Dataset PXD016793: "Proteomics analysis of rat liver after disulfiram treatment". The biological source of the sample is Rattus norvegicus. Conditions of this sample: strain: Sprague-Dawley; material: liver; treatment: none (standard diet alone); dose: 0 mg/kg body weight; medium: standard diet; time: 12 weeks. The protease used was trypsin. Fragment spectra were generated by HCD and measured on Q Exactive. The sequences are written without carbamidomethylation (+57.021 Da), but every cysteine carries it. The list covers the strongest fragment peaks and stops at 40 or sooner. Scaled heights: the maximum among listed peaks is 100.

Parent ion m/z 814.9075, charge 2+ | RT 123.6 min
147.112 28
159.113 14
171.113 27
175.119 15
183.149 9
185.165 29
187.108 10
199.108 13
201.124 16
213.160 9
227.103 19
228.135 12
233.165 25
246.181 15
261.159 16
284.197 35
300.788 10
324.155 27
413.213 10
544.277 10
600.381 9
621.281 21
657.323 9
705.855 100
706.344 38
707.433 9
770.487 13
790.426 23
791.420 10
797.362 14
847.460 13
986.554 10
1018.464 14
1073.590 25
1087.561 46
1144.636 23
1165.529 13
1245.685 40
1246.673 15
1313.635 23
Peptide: FAPPQ(+0.98)PAEPWNFVK
Assignment confidence: very high, 98%
Molecular formula: C80H109N17O20
Error: -1.9 ppm
Cleavages seen: 7 of 13
Observed mass: 1627.800 Da
Order not shown by the fragments: F1-A2, P6-E8, P9-F12
What each peak is: y(1) (147.112), y(2) (246.181), y(6) (790.426), y(9) (1087.561), y(9)++ (544.277), y(11) (1313.635), y(11)++ (657.323), y(12)++ (705.855), b(4) (413.213), internal PPQ(+0.98) (324.155)